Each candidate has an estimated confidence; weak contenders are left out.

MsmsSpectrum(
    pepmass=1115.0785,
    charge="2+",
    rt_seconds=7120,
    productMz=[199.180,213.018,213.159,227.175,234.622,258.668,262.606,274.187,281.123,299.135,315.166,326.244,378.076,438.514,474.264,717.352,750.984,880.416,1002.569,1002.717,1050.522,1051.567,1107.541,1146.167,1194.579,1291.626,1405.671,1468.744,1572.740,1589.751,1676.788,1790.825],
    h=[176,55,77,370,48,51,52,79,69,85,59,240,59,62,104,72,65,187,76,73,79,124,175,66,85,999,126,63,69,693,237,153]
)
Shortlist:
1. ILVLNSPSNPSGAVYNEAEVR (confidence 0.99)
PTMs: none; Mass error: -0.6 ppm; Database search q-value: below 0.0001; From protein: Aspartate/prephenate aminotransferase (CT0966, Q8KDS8); Location: 173-193; Species: Chlorobaculum tepidum; Precursor neutral mass: 2228.142 Da
Fragment ions:
* 199.18 = a2
* 213.16 = int(LV)
* 227.18 = b2
* 274.19 = y2
* 281.12 = int(NSP-H2O)
* 299.14 = int(NSP)
* 315.17 = int(LNS)
* 326.24 = b3
* 474.26 = y4
* 717.35 = y6
* 880.42 = y7
* 1050.52 = y9
* 1107.54 = y10
* 1194.58 = y11
* 1291.63 = y12
* 1405.67 = y13
* 1572.74 = y15-NH3
* 1589.75 = y15
* 1676.79 = y16
* 1790.83 = y17

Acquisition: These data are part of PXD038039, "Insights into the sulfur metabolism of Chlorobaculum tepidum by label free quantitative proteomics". The sample was prepared from Chlorobaculum tepidum TLS. Conditions of this sample: material: whole cell lysate; time: 40 hours post incubation. Digested with trypsin. Fragmentation was carried out by HCD.